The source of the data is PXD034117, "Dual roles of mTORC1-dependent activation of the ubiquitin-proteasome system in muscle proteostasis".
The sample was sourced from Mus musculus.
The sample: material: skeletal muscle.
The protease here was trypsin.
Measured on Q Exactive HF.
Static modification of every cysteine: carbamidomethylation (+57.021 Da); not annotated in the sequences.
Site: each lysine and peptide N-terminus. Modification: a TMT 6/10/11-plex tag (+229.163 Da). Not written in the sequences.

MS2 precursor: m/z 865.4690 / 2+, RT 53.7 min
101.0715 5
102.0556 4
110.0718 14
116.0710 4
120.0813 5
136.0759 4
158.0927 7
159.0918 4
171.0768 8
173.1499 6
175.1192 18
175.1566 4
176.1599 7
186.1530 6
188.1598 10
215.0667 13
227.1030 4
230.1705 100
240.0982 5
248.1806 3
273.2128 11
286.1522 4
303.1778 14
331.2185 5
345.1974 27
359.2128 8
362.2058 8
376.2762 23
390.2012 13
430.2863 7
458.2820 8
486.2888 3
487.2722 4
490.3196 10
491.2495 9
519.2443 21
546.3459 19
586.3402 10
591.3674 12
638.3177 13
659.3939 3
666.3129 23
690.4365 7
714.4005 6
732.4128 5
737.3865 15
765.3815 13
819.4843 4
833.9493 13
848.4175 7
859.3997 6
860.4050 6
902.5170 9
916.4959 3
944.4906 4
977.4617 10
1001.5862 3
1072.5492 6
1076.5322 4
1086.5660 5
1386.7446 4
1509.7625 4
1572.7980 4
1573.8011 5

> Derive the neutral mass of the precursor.
1728.923 Da; that is (m/z − 1.00728) times 2.

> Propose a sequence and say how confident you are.
DIQQTEQLIEQR
Posterior probability: 0.99
Other contenders: none in contention

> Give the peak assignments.
intact tag = 230.1705, b1 = 345.1974, y1 = 175.1192, y2 = 303.1778, b3 = 586.3402, b2 = 458.2820, a2 = 430.2863, y1-NH3 = 158.0927, b4 = 714.4005, b7 = 1072.5492, imm(Q) = 101.0715, b6 = 944.4906, y2-NH3 = 286.1522, imm(E) = 102.0556, a6 = 916.4959
Probably mixed in: CEFVM[+15.9949]EVTNK (2+, m/z 865.95): y1 = 376.2762, y2 = 490.3196, b2 = 519.2443, y3 = 591.3674, b3 = 666.3129, y4 = 690.4365, b4 = 765.3815, y5 = 819.4843